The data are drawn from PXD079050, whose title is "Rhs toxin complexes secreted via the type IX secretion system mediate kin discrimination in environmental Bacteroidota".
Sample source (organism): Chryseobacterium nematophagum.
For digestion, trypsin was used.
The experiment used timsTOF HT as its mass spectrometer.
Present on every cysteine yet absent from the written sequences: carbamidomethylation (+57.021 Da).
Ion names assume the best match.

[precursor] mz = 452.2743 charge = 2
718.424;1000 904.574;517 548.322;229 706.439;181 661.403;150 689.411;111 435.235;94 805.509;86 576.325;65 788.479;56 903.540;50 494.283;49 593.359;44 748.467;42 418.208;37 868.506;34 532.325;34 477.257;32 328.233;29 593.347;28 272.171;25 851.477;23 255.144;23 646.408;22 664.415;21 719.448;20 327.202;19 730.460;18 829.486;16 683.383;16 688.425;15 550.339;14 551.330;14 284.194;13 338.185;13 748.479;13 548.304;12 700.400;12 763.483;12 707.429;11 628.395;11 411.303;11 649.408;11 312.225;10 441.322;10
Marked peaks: 255.14: y2-NH3, 272.17: y2, 284.19: internal GLL, 418.21: y3-NH3, 435.24: y3, 548.32: y4, 661.40: y5, 718.42: y6, 829.49: y7-NH3, 903.54: prec
Sequence: GKGLLYPR - 0.99
Molecular formula: C42H70N12O10 | Calculated monoisotopic mass: 902.5338 Da | Precursor error: +0.3 ppm | Share of listed intensity explained: 50% | Backbone bonds with an ion: 5 of 7 | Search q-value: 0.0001 | Measured neutral mass: 902.534 Da | Order not fixed by the main ion series: G1-K2, P7-R8